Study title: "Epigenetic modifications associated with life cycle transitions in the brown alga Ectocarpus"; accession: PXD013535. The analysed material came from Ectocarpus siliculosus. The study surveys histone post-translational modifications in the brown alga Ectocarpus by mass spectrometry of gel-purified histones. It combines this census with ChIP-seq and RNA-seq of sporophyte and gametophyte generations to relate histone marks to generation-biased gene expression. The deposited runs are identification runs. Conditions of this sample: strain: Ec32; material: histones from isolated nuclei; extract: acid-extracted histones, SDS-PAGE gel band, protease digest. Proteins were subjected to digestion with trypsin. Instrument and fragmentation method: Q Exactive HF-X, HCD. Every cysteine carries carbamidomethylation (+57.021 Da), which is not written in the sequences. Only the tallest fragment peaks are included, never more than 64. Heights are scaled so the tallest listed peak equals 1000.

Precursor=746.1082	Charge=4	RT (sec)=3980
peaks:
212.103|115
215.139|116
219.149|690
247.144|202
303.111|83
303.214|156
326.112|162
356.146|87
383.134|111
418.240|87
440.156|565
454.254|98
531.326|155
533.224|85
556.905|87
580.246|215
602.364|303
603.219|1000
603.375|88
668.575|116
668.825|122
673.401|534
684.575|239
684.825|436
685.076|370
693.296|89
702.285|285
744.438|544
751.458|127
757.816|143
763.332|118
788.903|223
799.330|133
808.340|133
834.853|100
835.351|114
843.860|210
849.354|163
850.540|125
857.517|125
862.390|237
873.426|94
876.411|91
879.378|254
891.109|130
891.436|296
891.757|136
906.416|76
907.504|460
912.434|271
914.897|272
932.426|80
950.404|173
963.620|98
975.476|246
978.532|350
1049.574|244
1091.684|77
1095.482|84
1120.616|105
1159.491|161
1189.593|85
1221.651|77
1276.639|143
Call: VFPNM(+15.99)DVM(+15.99)RPADPEETAAAYAAALDRK - confident
Molecular formula: C128H201N35O43S2; Calculated monoisotopic mass: 2980.4059 Da; Backbone bonds with an ion: 13 of 26; Protein: transketolase (Esi_0002_0327, D7FQF5); Protein positions: 551-577; Organism: Ectocarpus siliculosus; Residues the ladder does not order: V1-F2, P3-D12, P13-E15, R26-K27
Fragment assignments: 303.214 y2, 418.240 y3, 531.326 y4, 602.364 y5, 673.401 y6, 744.438 y7, 907.504 y8, 454.254 y8++, 978.532 y9, 1049.574 y10, 1120.616 y11, 1221.651 y12, 788.903 y15++, 912.434 y25+++, 684.575 y25++++, 247.144 b2, 873.426 y17-NH3++, 219.149 a2, 356.146 int(PEE), 684.825 y25++++ isotope, 685.076 y25++++ 2nd isotope